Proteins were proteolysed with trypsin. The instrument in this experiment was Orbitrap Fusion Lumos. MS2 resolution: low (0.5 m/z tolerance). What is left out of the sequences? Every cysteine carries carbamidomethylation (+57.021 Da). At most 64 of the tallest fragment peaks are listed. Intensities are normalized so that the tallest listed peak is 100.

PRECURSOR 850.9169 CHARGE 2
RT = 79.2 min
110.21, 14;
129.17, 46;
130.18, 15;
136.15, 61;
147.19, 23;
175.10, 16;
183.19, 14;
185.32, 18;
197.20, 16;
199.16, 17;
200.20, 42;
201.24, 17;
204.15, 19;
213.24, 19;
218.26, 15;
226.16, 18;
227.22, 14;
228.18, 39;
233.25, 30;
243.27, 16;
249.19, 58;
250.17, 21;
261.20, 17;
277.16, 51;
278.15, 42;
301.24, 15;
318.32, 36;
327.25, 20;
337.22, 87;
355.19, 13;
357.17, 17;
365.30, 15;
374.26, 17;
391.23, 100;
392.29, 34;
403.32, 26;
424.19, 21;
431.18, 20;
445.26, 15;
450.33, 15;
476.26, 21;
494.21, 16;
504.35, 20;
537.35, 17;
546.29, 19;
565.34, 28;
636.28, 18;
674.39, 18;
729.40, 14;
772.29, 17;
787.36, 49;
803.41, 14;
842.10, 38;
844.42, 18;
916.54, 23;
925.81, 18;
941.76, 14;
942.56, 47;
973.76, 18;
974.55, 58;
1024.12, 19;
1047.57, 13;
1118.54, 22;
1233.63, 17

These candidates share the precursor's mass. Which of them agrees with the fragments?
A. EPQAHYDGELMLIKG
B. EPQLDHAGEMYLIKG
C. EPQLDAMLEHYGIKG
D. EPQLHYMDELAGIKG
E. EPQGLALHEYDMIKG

Choice C (EPQLDAMLEHYGIKG). Looking at matched b and y ions, we get 7 for A, 6 for B, 11 for C, 7 for D and 4 for E.

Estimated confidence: very strong
Peak annotations: [(204.15, "y2"), (374.26, "y4"), (537.35, "y5"), (674.39, "y6"), (803.41, "y7"), (916.54, "y8"), (1047.57, "y9"), (1118.54, "y10"), (1233.63, "y11"), (355.19, "b3"), (357.17, "y4-NH3"), (337.22, "b3-H2O"), (450.33, "b4-H2O"), (565.34, "b5-H2O"), (636.28, "b6-H2O"), (199.16, "a2"), (327.25, "a3"), (842.10, "precursor-H2O^2+"), (110.21, "imm(H)"), (136.15, "imm(Y)")]